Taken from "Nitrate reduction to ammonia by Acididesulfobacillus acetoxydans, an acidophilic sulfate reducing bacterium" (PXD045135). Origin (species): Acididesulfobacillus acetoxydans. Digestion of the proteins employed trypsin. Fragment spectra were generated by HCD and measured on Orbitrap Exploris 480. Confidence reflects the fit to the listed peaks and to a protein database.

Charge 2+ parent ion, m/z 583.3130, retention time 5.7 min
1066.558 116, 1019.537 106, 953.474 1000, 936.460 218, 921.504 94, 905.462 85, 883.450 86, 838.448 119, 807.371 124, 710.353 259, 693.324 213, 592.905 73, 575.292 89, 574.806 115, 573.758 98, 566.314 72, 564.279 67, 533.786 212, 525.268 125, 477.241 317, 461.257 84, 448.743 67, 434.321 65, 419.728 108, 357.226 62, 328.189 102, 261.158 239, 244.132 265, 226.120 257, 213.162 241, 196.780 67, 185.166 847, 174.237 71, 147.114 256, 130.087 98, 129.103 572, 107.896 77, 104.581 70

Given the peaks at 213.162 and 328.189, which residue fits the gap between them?
The gap is 115.027, which matches aspartate (D), residue mass 115.027.

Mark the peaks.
{"147.114": "y1 +K", "261.158": "y2 +N", "525.268": "y4 +TY", "710.353": "y6 +QG", "838.448": "y7 +K", "419.728": "y7^2", "953.474": "y8 +D", "477.241": "y8^2", "1066.558": "y9 +I", "533.786": "y9^2", "213.162": "b2 +VI", "328.189": "b3 +D", "129.103": "y1-H2O", "130.087": "y1-NH3", "244.132": "y2-NH3", "564.279": "y5-H2O", "693.324": "y6-NH3", "185.166": "a2", "574.806": "precursor-NH3^2"}

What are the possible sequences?
VIDKQGTYNK
ID confidence: 90%
Could also be: n/a

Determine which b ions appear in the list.
b2 and b3.

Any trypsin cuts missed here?
Number missed: 1, directly after K4.